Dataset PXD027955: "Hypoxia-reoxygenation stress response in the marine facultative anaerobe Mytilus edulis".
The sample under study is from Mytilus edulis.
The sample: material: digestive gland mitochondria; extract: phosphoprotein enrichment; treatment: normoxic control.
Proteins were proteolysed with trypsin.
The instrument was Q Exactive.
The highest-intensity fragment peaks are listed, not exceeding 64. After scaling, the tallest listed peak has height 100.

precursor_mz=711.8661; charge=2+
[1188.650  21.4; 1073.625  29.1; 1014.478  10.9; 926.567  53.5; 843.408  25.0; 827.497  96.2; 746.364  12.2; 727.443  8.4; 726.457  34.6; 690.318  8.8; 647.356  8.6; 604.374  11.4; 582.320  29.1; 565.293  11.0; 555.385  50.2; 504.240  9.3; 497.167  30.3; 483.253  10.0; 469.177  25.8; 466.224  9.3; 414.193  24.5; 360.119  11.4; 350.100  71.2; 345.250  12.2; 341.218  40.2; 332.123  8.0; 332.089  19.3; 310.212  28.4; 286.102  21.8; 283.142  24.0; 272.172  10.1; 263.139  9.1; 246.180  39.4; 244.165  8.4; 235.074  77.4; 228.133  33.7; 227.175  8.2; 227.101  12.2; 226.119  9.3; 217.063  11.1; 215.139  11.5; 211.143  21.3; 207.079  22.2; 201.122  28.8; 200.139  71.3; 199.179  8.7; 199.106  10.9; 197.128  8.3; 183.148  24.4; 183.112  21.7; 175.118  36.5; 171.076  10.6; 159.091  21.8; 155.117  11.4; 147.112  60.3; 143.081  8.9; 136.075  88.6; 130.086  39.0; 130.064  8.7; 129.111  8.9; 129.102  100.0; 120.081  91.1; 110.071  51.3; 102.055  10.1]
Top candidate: M[Oxidation]SDFVTGNPLVVK 99%
Calculated monoisotopic mass: 1421.7225 Da
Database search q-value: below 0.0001
Neutral mass: 1421.718 Da
Residues whose order the peaks leave open: M1-S2, G7-N8, P9-L10
Peaks accounted for: 120.081 imm. F, 129.102 y1-H2O, 130.086 y1-NH3, 147.112 y1, 171.076 b2-CH4SO, 183.112 int(VT-H2O), 183.148 int(PL-CO), 201.122 int(VT), 207.079 a2, 211.143 int(PL), 217.063 b2-H2O, 235.074 b2, 246.180 y2, 286.102 b3-CH4SO, 310.212 int(PLV), 332.089 b3-H2O, 345.250 y3, 350.100 b3, 469.177 a4, 497.167 b4, 555.385 y5, 726.457 y7, 827.497 y8, 926.567 y9, 1073.625 y10, 1188.650 y11